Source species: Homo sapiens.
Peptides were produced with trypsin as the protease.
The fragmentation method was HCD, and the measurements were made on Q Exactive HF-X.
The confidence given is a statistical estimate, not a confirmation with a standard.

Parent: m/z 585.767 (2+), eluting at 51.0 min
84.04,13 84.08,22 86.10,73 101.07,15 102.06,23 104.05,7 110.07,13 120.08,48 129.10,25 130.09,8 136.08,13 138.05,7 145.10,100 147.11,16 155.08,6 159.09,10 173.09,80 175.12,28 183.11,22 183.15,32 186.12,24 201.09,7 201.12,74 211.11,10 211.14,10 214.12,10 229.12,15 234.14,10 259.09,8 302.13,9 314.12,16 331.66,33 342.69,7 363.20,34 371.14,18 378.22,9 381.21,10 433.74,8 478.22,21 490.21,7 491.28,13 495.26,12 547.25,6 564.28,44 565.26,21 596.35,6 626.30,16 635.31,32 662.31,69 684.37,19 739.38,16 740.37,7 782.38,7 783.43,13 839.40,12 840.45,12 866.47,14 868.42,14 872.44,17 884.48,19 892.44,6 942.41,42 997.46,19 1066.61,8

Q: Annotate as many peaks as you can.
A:
- y(1), 175.12
- y(4), 564.28
- y(5), 635.31
- y(6), 782.38
- y(7), 839.40
- y(8), 942.41
- b(2), 229.12
- y(4)-NH3, 547.25
- b(2)-H2O, 211.11
- b(3)-H2O, 314.12
- b(4)-H2O, 371.14
- a(1), 102.06
- a(2), 201.12
- imm. E-H2O, 84.04
- imm. F, 120.08
- imm. Y, 136.08

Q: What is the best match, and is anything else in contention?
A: EVCGFAPYER
Estimated confidence: confident
Probably mixed in: IGRIEDVTPIPSDSTR, 3+, precursor 585.98. Ions: y(3) 363.20, y(4) 478.22, y(6) 662.31, b(6) 684.37, b(7) 783.43, y(8) 872.44, b(8) 884.48